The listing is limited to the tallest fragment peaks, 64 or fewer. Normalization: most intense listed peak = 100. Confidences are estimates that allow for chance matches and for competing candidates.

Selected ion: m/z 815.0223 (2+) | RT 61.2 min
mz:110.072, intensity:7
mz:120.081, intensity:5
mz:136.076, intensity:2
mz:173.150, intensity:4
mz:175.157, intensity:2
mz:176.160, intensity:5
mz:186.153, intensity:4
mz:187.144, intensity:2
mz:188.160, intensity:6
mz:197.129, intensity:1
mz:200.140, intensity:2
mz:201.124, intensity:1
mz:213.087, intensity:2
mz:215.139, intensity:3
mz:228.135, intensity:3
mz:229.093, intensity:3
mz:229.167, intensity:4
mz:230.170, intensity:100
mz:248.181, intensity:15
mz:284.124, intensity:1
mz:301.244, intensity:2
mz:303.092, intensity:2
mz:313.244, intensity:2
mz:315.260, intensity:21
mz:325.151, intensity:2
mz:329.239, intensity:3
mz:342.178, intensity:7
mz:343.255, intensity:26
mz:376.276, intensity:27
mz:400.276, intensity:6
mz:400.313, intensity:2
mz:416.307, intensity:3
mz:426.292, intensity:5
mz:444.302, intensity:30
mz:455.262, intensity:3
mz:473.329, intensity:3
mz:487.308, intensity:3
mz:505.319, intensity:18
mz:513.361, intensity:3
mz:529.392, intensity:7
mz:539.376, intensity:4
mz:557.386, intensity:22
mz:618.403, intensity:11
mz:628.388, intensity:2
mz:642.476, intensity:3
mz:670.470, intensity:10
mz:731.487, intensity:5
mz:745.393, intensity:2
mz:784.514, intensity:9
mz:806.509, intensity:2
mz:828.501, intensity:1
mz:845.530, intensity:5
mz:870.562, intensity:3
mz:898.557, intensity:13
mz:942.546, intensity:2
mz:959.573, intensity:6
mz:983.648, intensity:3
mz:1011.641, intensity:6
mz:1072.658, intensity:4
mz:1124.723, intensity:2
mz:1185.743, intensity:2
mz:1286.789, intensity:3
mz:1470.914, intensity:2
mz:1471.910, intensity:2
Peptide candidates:
* (tmt)-ITLLNNLIEK(tmt) (99%)
Modifications: a TMT 6/10/11-plex tag on the N-terminus and a TMT 6/10/11-plex tag on K10
Precursor mass error: +1.4 ppm
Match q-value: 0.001
Source protein: Uncharacterized protein (PF3D7_1234500, Q8I577)
Protein positions: 228-237
Taxon: Plasmodium falciparum
Measured neutral mass: 1628.030 Da
Matched peaks:
mz,ion
376.276,y1 +K(tmt)
505.319,y2 +E
618.403,y3 +I
731.487,y4 +L
845.530,y5 +N
959.573,y6 +N
1072.658,y7 +L
1185.743,y8 +L
1286.789,y9 +T
343.255,b1 +(tmt)-I
444.302,b2 +T
557.386,b3 +L
670.470,b4 +L
784.514,b5 +N
898.557,b6 +N
1011.641,b7 +L
1124.723,b8 +I
487.308,y2-18
828.501,y5-17
942.546,y6-17
426.292,b2-18
539.376,b3-18
315.260,a1
416.307,a2
529.392,a3
642.476,a4
870.562,a6
983.648,a7
806.509,precursor-17(2+)
187.144,internal-TL-28
197.129,internal-TL-18
200.140,internal-LN-28
215.139,internal-TL
228.135,internal-LN
229.093,internal-NN
342.178,internal-LNN
455.262,internal-LLNN
230.170,tag ion

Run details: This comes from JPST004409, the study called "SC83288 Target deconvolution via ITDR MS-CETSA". The sample was taken from Plasmodium falciparum. Sample details: run type: fraction series; material: live cells; treatment: SC83288 dose series and vehicle (DMSO); thermal challenge temperature: 37 °C; TMT channels: 10-point SC83288 concentration range and DMSO; fraction: 8. Enzyme used for proteolysis: trypsin. MS instrument: Q Exactive | fragmentation: HCD.